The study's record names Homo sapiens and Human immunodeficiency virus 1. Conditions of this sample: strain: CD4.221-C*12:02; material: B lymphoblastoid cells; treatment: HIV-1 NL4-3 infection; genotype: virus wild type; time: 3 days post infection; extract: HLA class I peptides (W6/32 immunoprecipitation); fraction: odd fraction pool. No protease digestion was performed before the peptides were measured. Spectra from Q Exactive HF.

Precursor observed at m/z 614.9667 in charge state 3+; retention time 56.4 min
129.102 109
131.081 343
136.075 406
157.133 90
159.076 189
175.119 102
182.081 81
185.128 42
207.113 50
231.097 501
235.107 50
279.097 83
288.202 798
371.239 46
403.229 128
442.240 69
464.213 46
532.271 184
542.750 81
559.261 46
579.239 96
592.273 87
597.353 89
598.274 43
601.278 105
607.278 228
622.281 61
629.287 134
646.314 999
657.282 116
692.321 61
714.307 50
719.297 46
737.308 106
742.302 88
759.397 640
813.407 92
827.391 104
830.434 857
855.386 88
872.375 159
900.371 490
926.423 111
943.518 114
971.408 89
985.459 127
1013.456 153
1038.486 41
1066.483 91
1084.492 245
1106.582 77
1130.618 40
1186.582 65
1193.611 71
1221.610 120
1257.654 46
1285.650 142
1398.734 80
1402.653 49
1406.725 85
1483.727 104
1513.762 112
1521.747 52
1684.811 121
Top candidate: SAYDGKDYIALNEDLR (confident)
Molecular formula: C80H123N21O29
Monoisotopic mass: 1841.8796 Da
Bond coverage: 13 of 15
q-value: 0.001
Protein: HLA class I histocompatibility antigen, C alpha chain (HLA-C, P10321)
Observed mass: 1841.878 Da
Stretches of unproven order: S1-A2, G5-K6
Fragment matches: 131.081 -> a2+; 136.075 -> Y immonium; 157.133 -> int. IA-CO; 159.076 -> b2+; 175.119 -> y1+; 185.128 -> int. IA; 207.113 -> int. AY-CO; 235.107 -> int. AY; 279.097 -> int. YD; 288.202 -> y2+; 403.229 -> y3+; 464.213 -> int. YDGK; 532.271 -> y4+; 542.750 -> b10++; 622.281 -> b6+; 629.287 -> y5-NH3+; 646.314 -> y5+; 719.297 -> b7-H2O+; 737.308 -> b7+; 759.397 -> y6+; 813.407 -> y7-NH3+; 830.434 -> y7+; 872.375 -> a8+; 900.371 -> b8+; 943.518 -> y8+; 985.459 -> a9+; 1013.456 -> b9+; 1066.483 -> b10-H2O+; 1084.492 -> b10+; 1106.582 -> y9+; 1221.610 -> y10+; 1406.725 -> y12+; 1521.747 -> y13+; 1684.811 -> y14+